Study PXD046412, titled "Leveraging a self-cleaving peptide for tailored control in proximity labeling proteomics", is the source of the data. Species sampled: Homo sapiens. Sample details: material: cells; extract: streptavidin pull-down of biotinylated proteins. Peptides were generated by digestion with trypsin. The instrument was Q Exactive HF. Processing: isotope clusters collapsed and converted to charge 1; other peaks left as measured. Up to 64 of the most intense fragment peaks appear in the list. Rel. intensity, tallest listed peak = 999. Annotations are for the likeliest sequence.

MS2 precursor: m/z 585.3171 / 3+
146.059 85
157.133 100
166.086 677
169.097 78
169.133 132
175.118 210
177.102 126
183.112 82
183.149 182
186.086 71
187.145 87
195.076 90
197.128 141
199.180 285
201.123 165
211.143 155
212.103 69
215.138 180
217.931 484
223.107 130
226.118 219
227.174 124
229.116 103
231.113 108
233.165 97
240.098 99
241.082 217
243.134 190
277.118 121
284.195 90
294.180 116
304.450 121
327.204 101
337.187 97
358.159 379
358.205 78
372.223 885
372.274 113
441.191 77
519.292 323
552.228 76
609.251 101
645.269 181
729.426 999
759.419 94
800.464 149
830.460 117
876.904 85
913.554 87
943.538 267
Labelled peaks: 372.223 y_3 +PQK | 519.292 y_4 +F | 729.426 y_6 +PL | 800.464 y_7 +A | 913.554 y_8 +I | 645.269 b_6 | 241.082 b_2-H2O | 284.195 int VIA | 358.159 int EEV
Candidate: EEEVTGPVIAPLFPQK
Chance of being right: 0.90
Modifications: none
Elemental formula: C81H128N18O25
Mass error: -0.2 ppm
Intensity explained: 35%
Bond coverage: 6 of 15
Residues the ladder does not order: E1-G6, P7-V8, P11-L12, P14-K16